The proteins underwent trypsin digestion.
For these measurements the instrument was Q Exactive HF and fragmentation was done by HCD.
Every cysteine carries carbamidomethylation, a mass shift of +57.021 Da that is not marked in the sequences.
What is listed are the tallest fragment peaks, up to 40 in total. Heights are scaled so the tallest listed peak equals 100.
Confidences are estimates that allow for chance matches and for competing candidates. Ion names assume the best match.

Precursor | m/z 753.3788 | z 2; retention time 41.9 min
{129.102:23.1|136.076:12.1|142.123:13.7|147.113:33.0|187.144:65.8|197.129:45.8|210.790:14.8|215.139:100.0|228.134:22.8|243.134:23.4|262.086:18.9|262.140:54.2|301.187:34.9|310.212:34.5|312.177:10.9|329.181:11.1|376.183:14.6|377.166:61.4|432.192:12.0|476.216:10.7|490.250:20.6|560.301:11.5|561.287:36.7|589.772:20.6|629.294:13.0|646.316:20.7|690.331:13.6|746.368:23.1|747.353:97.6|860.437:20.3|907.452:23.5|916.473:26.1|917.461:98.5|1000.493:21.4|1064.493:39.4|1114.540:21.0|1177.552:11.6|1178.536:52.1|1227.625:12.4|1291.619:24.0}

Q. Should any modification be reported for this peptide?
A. Yes, namely oxidation on M5 and deamidation on N12.

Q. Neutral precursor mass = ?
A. The calculation (m/z − 1.00728) × 2 returns 1504.743 Da.

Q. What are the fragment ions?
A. 147.113 y1, 262.140 y2, 377.166 y3, 490.250 y4, 561.287 y5, 690.331 y6, 747.353 y7, 860.437 y8, 917.461 y9, 1064.493 y10, 1178.536 y11, 589.772 y11++, 1291.619 y12, 215.139 b2, 129.102 y1-H2O, 1000.493 y10-CH4SO, 1114.540 y11-CH4SO, 1227.625 y12-CH4SO, 197.129 b2-H2O, 310.212 b3-H2O, 629.294 b6-NH3, 187.144 a2, 228.134 int LN, 262.086 int NM[Oxidation], 329.181 int TLN, 432.192 int LNM[Oxidation]G, 476.216 int TLNM[Oxidation]

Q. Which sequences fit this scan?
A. ITLNM[Oxidation]GLGEAIN[Deamidated]DK, 0.98

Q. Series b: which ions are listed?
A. b2.

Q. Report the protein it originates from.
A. Large ribosomal subunit protein uL5 (rplE, Q0K631), residues 35 to 48.